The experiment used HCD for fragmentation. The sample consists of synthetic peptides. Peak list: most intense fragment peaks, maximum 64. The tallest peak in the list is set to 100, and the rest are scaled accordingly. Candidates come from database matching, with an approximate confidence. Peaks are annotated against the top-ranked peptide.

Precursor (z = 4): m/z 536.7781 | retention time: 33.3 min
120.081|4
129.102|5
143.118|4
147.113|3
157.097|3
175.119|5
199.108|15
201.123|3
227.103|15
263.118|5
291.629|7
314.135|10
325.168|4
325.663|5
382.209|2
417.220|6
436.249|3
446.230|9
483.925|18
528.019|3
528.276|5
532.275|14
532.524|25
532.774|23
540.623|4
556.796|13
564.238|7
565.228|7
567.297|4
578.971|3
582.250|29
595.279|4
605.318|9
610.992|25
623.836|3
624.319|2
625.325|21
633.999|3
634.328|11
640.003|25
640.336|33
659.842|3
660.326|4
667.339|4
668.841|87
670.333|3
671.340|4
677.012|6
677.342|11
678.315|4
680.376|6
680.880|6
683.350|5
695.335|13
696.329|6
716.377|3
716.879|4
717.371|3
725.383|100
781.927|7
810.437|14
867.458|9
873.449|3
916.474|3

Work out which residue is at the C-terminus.
R, that is, arginine.

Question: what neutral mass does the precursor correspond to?
Multiplying (m/z − 1.00728) by 4 gives a neutral mass of 2143.083 Da.

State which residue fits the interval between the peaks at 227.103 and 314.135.
A residue mass of 87.032, that of serine (S), matches the observed gap of 87.032.

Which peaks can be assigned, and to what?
{"175.12": "y1", "595.28": "y4", "556.80": "y8^2", "625.33": "y9^2", "417.22": "y9^3", "668.84": "y10^2", "446.23": "y10^3", "725.38": "y11^2", "483.93": "y11^3", "781.93": "y12^2", "810.44": "y13^2", "540.62": "y13^3", "867.46": "y14^2", "610.99": "y15^3", "640.00": "y16^3", "227.10": "b2", "314.14": "b3", "582.25": "b6", "695.34": "b7", "659.84": "y10-18^2", "660.33": "y10-17^2", "716.38": "y11-18^2", "564.24": "b6-18", "565.23": "b6-17", "678.32": "b7-17", "667.34": "b12-18^2", "199.11": "a2", "532.28": "precursor-18^4", "532.52": "precursor-17^4", "201.12": "internal IS", "382.21": "internal PNGI", "532.77": "precursor-17^4+i", "640.34": "y16^3+i", "716.88": "y11-18^2+i"}

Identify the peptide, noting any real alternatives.
PESPNGIISHYRVVYQER
Assignment confidence: very strong

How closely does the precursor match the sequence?
That is an error of +1.0 ppm, since the calculated m/z is 536.7775.

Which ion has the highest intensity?
m/z 725.383 = y11^2; the last 11 residues (ISHYRVVYQER), charge 2+.

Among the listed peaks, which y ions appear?
y1, y4, y8, y9, y10, y11, y12, y13, y14, y15 and y16.